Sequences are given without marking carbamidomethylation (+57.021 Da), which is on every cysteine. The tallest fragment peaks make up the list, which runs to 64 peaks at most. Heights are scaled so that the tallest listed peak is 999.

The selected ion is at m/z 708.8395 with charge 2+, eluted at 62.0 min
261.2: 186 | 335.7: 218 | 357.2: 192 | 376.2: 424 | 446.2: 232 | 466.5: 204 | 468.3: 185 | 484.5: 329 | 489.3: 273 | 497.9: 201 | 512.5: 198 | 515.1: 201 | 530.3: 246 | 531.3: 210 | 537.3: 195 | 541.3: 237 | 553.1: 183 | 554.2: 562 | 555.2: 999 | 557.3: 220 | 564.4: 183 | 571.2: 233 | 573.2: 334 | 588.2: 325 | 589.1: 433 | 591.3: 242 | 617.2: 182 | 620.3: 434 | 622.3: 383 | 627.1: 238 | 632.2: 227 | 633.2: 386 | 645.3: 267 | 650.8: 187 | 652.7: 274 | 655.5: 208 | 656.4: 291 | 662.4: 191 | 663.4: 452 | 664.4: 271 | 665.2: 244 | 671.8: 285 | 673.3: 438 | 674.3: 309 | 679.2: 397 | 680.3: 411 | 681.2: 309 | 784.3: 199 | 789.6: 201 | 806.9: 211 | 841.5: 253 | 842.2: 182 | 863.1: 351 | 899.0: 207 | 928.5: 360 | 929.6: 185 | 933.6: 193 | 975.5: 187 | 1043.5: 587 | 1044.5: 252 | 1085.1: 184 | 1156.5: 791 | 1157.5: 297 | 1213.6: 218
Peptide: FLLDSMEDYVGK
Reliability: fairly high, 90%
Theoretical neutral mass: 1415.6643 Da; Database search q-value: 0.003; Protein: Glycerol-3-phosphate dehydrogenase (TCDM_07435, V5AUH1); Measured neutral mass: 1415.664 Da
Peak assignments:
| m/z | ion |
|---|---|
| 261.2 | b2 |
| 466.5 | y4 |
| 489.3 | b4 |
| 564.4 | y5-NH3 |
| 841.5 | y7 |
| 928.5 | y8 |
| 929.6 | y8 isotope |
| 1043.5 | y9 |
| 1044.5 | y9 isotope |
| 1156.5 | y10 |
| 1157.5 | y10 isotope |
| 1213.6 | b10 |

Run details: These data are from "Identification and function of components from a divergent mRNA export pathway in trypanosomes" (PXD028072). Organism: Trypanosoma cruzi Dm28c. Experimental condition: strain: Dm28c; genotype: wild type. The peptides result from digestion with trypsin. Run on LTQ Orbitrap XL ETD. MS2 resolution: low (0.5 m/z tolerance).